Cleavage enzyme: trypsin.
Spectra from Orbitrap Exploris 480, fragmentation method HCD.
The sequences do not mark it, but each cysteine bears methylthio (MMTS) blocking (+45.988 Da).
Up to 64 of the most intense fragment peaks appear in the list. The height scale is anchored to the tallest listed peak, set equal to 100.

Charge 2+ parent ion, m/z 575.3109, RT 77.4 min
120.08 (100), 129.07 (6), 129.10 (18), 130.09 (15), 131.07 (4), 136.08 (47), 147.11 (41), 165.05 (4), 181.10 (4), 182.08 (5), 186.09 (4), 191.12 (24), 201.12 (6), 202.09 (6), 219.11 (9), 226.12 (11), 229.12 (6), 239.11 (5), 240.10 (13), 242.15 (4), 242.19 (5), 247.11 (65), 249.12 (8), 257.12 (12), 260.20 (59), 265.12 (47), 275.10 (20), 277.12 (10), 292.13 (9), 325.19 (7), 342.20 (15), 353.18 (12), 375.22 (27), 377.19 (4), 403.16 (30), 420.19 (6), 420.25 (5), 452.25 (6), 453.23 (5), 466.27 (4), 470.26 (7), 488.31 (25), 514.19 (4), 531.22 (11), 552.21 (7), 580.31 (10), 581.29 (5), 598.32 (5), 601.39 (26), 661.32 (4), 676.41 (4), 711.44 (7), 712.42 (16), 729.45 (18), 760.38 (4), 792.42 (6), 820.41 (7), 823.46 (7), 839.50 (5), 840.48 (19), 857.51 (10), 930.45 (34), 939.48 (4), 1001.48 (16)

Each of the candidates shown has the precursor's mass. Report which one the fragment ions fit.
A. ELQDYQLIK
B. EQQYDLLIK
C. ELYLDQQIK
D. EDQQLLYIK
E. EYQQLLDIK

Select E (EYQQLLDIK).

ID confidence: 0.99
Peak annotations: y1-H2O 129.10; y1-NH3 130.09; immonium Y 136.08; y1 147.11; int LD-CO 201.12; int LD 229.12; int QL 242.15; y2-H2O 242.19; int QQ 257.12; y2 260.20; a2 265.12; b2-H2O 275.10; int YQ 292.13; int LLD 342.20; y3 375.22; b3-H2O 403.16; int YQQ 420.19; y7-H2O(2+) 420.25; int QLLD 470.26; y4 488.31; b4-H2O 531.22; y5 601.39; y6-H2O 711.44; y6-NH3 712.42; y6 729.45; y7-H2O 839.50; y7-NH3 840.48; y7 857.51